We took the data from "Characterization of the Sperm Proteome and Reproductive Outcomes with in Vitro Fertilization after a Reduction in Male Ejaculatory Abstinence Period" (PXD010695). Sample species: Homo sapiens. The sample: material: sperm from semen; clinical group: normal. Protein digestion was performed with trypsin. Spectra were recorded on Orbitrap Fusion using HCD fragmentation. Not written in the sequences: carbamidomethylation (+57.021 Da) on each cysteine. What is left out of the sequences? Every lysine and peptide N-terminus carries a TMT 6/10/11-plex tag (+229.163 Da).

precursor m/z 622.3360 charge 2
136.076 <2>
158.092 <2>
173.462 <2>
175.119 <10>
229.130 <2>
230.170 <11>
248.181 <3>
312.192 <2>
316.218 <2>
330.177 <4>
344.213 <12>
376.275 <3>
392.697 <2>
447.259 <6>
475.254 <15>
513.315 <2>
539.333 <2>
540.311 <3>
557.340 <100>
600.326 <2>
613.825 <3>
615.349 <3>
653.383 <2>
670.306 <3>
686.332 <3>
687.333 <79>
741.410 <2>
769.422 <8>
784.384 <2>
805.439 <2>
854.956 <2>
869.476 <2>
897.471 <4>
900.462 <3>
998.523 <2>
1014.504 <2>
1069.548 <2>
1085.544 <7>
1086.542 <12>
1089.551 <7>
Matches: {"NMPDPITAR": "99%"}
Molecular formula: C50[13C]4H91N14[15N]O16S; Monoisotopic mass: 1242.6593 Da; Error: -1.5 ppm; Precursor neutral mass: 1242.657 Da; Order not shown by the fragments: P3-D4
Assigned peaks: 158.092 is y1-NH3 | 175.119 is y1 | 229.130 is y2-NH3 | 230.170 is tag ion | 312.192 is int PIT | 316.218 is a1 | 330.177 is y3-NH3 | 344.213 is b1 | 447.259 is a2 | 475.254 is b2 | 539.333 is y5-H2O | 540.311 is y5-NH3 | 557.340 is y5 | 613.825 is prec-NH3++ | 670.306 is b4-NH3 | 687.333 is b4 | 769.422 is y7 | 784.384 is b5 | 869.476 is a6 | 897.471 is b6 | 900.462 is y8 | 998.523 is b7 | 1069.548 is b8